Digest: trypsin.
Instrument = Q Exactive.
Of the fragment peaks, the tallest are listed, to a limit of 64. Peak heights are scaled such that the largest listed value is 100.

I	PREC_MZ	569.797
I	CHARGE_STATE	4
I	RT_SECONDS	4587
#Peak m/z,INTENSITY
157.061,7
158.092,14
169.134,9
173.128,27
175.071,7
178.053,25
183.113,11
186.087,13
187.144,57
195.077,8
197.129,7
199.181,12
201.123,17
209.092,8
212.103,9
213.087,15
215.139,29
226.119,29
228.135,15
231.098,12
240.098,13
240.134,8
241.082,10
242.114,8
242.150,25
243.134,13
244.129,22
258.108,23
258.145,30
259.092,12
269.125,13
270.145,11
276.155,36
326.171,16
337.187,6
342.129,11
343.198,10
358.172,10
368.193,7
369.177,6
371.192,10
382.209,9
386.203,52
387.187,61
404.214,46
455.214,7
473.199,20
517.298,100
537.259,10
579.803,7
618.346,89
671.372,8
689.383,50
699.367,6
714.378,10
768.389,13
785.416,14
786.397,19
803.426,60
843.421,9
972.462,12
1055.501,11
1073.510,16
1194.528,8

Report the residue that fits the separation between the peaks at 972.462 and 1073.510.
Gap 101.048: threonine (T), residue mass 101.048.

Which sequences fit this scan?
DKNDKLEETISSLNATIQEK, probability 99%

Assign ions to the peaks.
y2 = 276.16 | y3 = 404.21 | y4 = 517.30 | y5 = 618.35 | y6 = 689.38 | y7 = 803.43 | b2 = 244.13 | b3 = 358.17 | b4 = 473.20 | b6 = 714.38 | b7 = 843.42 | b8 = 972.46 | b9 = 1073.51 | b9 2+ = 537.26 | y2-H2O = 258.15 | y3-H2O = 386.20 | y3-NH3 = 387.19 | y6-H2O = 671.37 | y7-H2O = 785.42 | y7-NH3 = 786.40 | b2-H2O = 226.12 | b9-H2O = 1055.50 | SS-H2O internal = 157.06 | NA-CO internal = 158.09 | IS-CO internal = 173.13 | SS internal = 175.07 | IS-H2O internal = 183.11 | NA internal = 186.09 | TI-CO internal = 187.14 | TI-H2O internal = 197.13 | IS internal = 201.12 | ET-H2O internal = 213.09 | TI internal = 215.14 | LN internal = 228.14 | ET internal = 231.10 | QE-H2O internal = 240.10 | EE-H2O internal = 241.08 | IQ internal = 242.15 | LE internal = 243.13 | QE internal = 258.11 | EE internal = 259.09 | TIQ internal = 343.20 | IQE internal = 371.19